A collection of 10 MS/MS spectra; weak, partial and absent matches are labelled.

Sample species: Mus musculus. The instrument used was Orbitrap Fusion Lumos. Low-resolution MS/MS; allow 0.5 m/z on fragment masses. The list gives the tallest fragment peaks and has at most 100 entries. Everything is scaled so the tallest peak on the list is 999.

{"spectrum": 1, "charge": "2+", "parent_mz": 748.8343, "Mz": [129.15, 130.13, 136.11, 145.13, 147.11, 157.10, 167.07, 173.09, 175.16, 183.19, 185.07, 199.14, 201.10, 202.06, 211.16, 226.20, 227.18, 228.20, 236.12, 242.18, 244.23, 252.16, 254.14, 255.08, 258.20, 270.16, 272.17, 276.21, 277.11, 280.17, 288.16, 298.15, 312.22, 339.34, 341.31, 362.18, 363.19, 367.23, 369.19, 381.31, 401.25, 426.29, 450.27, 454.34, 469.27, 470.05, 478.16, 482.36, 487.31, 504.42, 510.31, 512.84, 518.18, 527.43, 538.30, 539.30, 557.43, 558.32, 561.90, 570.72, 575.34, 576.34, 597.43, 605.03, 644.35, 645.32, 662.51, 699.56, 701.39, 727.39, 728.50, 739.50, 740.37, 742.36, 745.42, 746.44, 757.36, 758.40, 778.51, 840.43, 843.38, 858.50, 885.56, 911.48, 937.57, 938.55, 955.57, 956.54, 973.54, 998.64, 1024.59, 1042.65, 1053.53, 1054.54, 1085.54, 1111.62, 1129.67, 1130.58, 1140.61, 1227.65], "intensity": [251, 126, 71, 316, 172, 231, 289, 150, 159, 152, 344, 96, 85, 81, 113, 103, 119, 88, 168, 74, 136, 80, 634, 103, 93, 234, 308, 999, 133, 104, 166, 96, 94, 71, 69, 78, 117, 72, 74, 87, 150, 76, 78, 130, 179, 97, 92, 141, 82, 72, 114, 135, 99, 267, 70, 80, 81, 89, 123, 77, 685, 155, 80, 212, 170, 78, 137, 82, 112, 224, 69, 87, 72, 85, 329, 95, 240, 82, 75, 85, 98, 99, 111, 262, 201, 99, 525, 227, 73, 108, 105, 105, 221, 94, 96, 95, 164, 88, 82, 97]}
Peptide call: TAPSSPLTS(ph)PSDTR
Posterior probability: 0.90
Alternatives: TAPSSPLT(ph)SPSDTR (0.05)
Ion assignments under the best match: 145.13: a2, 173.09: b2, 175.16: y1, 242.18: a3, 252.16: b3-H2O, 258.20: y2-H2O, 270.16: b3, 276.21: y2, 339.34: b4-H2O, 426.29: b5-H2O, 527.43: y9++, 558.32: y5-NH3, 570.72: y10++, 575.34: y5, 576.34: y5 isotope, 644.35: y6-H3PO4, 645.32: y6-H3PO4 isotope, 742.36: y6, 745.42: y7-H3PO4, 746.44: y7-H3PO4 isotope, 843.38: y7, 858.50: y8-H3PO4, 955.57: y9-H3PO4, 1042.65: y10-H3PO4, 1053.53: y9, 1054.54: y9 isotope, 1129.67: y11-H3PO4, 1130.58: y11-H3PO4 isotope, 1140.61: y10, 1227.65: y11

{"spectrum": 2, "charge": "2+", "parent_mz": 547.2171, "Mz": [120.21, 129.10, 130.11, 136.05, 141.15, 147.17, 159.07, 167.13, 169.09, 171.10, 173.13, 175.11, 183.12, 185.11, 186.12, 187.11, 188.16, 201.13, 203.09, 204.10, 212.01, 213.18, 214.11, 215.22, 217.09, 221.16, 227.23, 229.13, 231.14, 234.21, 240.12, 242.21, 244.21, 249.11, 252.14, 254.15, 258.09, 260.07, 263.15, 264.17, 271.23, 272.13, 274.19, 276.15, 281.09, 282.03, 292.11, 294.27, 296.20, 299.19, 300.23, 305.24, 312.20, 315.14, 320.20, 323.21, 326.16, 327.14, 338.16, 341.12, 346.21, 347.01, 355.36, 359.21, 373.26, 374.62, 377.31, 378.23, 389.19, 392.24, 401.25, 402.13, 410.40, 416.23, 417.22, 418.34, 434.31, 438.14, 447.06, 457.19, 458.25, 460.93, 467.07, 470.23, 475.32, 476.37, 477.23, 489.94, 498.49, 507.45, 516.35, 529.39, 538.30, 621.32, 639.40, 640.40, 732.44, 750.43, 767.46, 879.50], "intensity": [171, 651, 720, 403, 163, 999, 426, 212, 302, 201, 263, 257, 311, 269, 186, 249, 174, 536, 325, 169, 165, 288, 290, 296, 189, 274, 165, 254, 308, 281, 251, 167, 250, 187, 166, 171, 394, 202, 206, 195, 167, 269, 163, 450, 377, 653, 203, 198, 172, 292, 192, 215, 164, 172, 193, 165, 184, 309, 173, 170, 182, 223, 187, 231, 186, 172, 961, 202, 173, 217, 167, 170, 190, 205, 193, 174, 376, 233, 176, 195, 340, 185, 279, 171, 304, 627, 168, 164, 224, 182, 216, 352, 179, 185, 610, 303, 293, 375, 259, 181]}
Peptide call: no peptide assigned

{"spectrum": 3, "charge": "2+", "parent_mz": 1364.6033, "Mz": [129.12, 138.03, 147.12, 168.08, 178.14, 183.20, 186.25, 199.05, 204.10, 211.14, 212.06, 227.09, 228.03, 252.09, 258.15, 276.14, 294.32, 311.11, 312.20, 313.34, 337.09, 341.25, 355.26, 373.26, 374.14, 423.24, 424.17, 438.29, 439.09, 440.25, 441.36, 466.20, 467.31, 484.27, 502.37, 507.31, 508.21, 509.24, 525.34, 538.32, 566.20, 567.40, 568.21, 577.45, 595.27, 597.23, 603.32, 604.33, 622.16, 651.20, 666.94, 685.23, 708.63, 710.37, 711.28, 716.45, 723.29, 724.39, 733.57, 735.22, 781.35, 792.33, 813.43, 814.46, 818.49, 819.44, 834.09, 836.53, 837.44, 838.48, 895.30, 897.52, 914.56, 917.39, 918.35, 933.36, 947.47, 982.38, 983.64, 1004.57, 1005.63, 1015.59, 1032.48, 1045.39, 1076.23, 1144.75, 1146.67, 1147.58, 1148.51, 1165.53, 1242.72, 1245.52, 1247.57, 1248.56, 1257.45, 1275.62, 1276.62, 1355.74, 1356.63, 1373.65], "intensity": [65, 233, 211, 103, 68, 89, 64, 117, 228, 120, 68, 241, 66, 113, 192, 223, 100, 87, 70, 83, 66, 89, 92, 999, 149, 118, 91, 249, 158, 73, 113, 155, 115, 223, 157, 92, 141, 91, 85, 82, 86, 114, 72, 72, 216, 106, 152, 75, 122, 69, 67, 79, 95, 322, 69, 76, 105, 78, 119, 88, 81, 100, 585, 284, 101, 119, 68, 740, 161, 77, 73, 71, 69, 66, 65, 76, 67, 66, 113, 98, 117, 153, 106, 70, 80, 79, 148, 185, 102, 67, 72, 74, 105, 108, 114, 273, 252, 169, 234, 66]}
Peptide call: ITNHEDGS(ph)PVNEPNETTPLTEPEK
Posterior probability: 0.99
Ion assignments: 129.12: y1-H2O, 147.12: y1, 258.15: y2-H2O, 276.14: y2, 311.11: b3-H2O, 355.26: y3-H2O, 373.26: y3, 374.14: y3 isotope, 438.29: a4, 466.20: b4, 484.27: y4-H2O, 502.37: y4, 567.40: a5, 595.27: b5, 603.32: y5, 604.33: y5 isotope, 710.37: b6, 711.28: b6 isotope, 716.45: y6, 813.43: y7, 814.46: y7 isotope, 836.53: b8-H3PO4, 837.44: b8-H3PO4 isotope, 897.52: y8-NH3, 914.56: y8, 917.39: b8-NH3, 933.36: b9-H3PO4, 1015.59: y9, 1032.48: b10-H3PO4, 1144.75: y10, 1146.67: b11-H3PO4, 1242.72: b23-H3PO4++, 1275.62: b12-H3PO4, 1276.62: b12-H3PO4 isotope, 1373.65: b12

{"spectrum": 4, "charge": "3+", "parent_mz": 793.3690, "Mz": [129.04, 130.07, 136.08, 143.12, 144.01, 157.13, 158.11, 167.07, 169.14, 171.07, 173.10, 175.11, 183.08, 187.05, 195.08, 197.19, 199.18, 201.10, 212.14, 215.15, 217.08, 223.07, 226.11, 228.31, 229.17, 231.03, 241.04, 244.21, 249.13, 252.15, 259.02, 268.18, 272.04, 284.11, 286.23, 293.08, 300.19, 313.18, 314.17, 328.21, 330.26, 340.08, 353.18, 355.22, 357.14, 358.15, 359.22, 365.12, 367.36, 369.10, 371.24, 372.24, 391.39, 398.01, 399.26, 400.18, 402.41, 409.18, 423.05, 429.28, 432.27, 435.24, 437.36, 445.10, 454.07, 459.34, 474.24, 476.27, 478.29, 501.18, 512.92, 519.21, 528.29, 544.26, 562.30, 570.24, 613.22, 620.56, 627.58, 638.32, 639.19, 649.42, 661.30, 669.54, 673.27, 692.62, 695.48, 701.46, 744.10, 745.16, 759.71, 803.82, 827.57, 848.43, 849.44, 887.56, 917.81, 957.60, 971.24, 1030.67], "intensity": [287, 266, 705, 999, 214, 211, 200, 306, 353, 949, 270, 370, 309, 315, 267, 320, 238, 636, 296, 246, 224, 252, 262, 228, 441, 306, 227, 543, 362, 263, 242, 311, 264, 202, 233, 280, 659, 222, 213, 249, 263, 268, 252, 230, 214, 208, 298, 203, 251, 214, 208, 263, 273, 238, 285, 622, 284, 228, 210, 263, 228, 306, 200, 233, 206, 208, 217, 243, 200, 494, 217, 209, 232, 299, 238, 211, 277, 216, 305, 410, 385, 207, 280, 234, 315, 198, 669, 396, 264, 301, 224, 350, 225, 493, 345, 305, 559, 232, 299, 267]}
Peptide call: GLEFPMTDLDMLS(ph)PIHTPQR
Posterior probability: 0.99
Ion assignments: 143.12: a2, 171.07: b2, 175.11: y1, 300.19: b3, 400.18: y3, 501.18: y4, 544.26: b5, 638.32: y5, 673.27: b12-H2O++, 695.48: y12-H3PO4++, 848.43: y7, 849.44: y7 isotope, 917.81: y15++

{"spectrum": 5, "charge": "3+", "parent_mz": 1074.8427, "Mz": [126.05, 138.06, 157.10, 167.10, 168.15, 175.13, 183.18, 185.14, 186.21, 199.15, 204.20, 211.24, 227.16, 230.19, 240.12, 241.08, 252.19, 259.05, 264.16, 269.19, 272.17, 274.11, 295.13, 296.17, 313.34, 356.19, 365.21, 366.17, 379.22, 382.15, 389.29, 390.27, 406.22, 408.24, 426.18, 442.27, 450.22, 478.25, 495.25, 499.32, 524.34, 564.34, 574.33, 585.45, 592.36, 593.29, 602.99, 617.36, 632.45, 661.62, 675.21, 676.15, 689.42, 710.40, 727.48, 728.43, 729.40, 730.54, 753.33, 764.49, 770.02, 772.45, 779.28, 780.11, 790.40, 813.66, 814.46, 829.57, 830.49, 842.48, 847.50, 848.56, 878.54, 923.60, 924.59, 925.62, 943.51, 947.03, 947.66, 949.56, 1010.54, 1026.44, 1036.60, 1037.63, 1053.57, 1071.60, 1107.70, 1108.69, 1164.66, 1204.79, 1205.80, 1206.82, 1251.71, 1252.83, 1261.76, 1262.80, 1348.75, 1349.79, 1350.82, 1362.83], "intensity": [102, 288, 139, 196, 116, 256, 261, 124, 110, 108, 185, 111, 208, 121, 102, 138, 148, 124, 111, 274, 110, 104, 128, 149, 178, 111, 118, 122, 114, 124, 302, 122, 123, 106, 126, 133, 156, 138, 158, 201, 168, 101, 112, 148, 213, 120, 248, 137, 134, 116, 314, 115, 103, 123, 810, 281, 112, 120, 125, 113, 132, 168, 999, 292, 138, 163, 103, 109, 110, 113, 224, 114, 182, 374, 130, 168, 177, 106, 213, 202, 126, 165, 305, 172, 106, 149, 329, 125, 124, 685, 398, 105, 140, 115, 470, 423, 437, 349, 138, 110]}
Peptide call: MHSSVTQATQTS(ph)PEVPLPSQSANFLDITR
Posterior probability: 0.80
Alternatives: MHSSVTQATQT(ph)SPEVPLPSQSANFLDITR (0.15)
Ion assignments under the best match: 175.13: y1, 269.19: b2, 356.19: b3, 389.29: y3, 617.36: y5, 675.21: y12++, 753.33: b7-H2O, 764.49: y6, 829.57: y15++, 842.48: b8, 878.54: y7, 943.51: b9, 949.56: y8, 1036.60: y9, 1037.63: y9 isotope, 1071.60: b10, 1164.66: y10, 1251.71: y11, 1252.83: y11 isotope, 1348.75: y12, 1349.79: y12 isotope

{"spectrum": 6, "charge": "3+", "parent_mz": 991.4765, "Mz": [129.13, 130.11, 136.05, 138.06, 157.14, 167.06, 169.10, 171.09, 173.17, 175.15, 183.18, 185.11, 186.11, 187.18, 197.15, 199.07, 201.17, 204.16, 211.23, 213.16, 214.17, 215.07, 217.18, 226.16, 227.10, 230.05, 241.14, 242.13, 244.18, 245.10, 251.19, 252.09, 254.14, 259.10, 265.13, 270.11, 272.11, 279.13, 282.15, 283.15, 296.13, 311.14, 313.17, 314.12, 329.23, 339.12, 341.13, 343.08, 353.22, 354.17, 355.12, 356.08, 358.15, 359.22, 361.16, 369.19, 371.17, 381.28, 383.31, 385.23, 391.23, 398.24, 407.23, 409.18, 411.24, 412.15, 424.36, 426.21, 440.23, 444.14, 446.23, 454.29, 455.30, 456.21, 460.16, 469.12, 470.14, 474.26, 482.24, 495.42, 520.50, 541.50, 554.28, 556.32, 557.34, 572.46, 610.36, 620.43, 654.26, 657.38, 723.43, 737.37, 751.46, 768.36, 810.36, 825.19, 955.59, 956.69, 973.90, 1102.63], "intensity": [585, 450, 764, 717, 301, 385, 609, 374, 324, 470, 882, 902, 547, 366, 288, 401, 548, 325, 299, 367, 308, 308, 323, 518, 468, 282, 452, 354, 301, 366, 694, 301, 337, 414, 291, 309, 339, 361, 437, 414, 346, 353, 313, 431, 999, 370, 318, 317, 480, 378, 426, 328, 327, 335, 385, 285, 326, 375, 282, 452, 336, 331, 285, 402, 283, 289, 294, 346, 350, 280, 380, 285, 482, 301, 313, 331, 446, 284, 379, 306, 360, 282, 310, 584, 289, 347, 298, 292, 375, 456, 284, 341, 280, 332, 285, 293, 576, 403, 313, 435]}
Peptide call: unassigned

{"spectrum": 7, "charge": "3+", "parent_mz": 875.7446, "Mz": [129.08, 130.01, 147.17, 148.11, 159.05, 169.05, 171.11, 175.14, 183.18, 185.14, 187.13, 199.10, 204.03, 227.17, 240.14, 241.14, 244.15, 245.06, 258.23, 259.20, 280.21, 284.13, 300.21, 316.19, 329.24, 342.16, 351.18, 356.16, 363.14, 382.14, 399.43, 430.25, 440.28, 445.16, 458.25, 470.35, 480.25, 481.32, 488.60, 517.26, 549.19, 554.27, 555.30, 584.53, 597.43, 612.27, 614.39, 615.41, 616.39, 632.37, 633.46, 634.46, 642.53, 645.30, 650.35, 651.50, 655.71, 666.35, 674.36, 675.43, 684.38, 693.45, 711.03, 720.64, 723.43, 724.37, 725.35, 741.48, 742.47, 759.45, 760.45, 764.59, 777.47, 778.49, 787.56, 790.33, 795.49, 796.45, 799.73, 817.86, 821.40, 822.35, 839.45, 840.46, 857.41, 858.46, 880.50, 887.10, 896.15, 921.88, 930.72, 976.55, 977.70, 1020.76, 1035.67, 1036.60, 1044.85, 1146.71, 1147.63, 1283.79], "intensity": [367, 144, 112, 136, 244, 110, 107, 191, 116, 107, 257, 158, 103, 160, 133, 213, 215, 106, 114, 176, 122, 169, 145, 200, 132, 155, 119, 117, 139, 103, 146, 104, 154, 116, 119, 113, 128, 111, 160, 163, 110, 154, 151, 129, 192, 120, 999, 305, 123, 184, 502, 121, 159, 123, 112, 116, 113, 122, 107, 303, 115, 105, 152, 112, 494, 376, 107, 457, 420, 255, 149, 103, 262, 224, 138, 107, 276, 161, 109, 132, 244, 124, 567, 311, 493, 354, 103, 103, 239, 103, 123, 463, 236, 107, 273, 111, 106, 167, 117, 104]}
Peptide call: SALGEPIS(ph)PTGDHHGLPHQPPASSR
Posterior probability: 0.90
Alternatives: SALGEPISPT(ph)GDHHGLPHQPPASSR (0.10)
Ion assignments under the best match: 159.05: b2, 175.14: y1, 244.15: a3 or y2-H2O, 329.24: b4, 440.28: b5-H2O or y8++, 458.25: b5, 517.26: y5, 554.27: b12-H3PO4++, 614.39: y6, 615.41: y6 isotope, 642.53: y12++, 650.35: b7-H2O, 711.03: y13++, 723.43: y20+++, 896.15: y17++, 976.55: y9, 977.70: y9 isotope, 1146.71: y11, 1147.63: y11 isotope, 1283.79: y12

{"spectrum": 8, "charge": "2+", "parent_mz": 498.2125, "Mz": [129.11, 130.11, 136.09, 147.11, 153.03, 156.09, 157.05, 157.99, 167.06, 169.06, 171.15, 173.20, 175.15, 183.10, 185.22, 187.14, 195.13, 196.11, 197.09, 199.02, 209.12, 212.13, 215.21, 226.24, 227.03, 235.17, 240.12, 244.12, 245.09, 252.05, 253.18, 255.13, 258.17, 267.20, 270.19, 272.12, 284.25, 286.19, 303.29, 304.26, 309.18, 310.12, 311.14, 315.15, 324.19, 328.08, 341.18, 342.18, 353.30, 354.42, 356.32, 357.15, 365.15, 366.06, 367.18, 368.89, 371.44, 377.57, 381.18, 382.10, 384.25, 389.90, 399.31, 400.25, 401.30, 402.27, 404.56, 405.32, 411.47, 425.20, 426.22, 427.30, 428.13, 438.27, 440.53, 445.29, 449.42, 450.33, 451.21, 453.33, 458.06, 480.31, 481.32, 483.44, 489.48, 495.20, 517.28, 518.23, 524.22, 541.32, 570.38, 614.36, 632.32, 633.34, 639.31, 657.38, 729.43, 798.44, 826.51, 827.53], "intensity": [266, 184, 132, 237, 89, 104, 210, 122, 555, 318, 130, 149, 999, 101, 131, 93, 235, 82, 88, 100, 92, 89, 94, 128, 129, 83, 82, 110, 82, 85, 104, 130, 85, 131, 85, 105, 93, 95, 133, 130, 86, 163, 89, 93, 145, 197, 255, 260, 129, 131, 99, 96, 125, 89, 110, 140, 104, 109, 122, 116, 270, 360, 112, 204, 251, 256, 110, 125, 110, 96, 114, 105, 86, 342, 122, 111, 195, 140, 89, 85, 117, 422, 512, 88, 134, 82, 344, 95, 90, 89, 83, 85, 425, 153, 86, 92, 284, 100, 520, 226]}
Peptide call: VS(ph)PDDVQR
Posterior probability: 0.99
Ion assignments: 169.06: b2-H3PO4, 175.15: y1, 286.19: y2-NH3, 303.29: y2, 381.18: b4-H3PO4, 384.25: y3-H2O, 402.27: y3, 517.28: y4, 518.23: y4 isotope, 632.32: y5, 633.34: y5 isotope, 729.43: y6, 798.44: y7-H3PO4

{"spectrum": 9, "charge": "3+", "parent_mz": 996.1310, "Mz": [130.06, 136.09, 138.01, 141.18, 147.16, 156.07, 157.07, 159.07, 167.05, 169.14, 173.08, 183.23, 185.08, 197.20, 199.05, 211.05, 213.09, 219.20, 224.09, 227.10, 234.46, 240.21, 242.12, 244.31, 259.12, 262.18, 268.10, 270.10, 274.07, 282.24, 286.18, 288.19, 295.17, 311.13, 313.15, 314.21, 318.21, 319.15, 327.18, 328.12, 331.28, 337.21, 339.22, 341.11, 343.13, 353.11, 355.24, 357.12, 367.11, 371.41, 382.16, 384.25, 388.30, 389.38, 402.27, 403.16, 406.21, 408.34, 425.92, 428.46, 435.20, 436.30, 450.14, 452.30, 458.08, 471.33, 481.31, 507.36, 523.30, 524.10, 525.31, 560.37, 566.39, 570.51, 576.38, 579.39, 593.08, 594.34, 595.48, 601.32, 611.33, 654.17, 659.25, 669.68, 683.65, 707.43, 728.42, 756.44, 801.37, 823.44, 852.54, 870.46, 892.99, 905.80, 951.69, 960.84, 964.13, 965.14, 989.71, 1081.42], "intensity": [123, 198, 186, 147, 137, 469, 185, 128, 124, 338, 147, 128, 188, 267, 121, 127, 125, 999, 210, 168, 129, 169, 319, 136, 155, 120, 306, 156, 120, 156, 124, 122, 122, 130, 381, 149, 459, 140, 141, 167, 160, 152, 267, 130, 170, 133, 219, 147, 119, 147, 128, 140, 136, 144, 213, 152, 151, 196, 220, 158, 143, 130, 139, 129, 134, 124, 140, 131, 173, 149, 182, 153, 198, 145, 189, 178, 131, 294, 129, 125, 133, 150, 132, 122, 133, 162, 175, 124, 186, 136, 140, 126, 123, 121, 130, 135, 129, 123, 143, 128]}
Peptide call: no peptide assigned

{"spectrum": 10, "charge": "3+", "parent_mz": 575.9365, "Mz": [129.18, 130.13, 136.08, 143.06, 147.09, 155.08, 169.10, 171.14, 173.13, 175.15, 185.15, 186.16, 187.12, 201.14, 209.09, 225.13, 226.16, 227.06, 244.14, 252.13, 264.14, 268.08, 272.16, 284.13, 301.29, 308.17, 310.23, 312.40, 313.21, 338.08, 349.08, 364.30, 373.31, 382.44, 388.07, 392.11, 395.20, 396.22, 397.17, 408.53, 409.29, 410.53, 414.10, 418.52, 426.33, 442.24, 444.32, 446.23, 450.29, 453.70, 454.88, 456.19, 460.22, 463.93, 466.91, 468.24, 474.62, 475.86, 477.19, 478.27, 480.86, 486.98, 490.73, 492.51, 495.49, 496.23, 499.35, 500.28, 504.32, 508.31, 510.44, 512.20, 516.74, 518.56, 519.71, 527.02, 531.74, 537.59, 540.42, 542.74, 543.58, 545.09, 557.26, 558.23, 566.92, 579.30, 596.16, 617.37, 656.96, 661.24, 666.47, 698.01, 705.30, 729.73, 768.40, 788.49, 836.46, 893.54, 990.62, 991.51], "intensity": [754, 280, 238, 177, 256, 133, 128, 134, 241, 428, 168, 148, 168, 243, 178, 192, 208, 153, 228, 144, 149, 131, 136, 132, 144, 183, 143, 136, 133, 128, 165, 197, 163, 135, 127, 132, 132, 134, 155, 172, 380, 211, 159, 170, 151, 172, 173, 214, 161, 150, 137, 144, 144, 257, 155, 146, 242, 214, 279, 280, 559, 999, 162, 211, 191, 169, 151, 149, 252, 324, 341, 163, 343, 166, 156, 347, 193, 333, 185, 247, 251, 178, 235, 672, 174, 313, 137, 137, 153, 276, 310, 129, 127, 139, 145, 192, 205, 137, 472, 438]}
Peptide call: VAHSDKPGST(ph)SAVSFR
Posterior probability: 0.40
Alternatives: VAHSDKPGSTS(ph)AVSFR (0.35); VAHSDKPGS(ph)TSAVSFR (0.25)
Ion assignments under the best match: 171.14: b2, 175.15: y1, 308.17: b3, 395.20: b4, 409.29: y3, 496.23: y9++, 508.31: y4, 545.09: y10++, 579.30: y5, 666.47: y6, 836.46: y8-H3PO4, 893.54: y9-H3PO4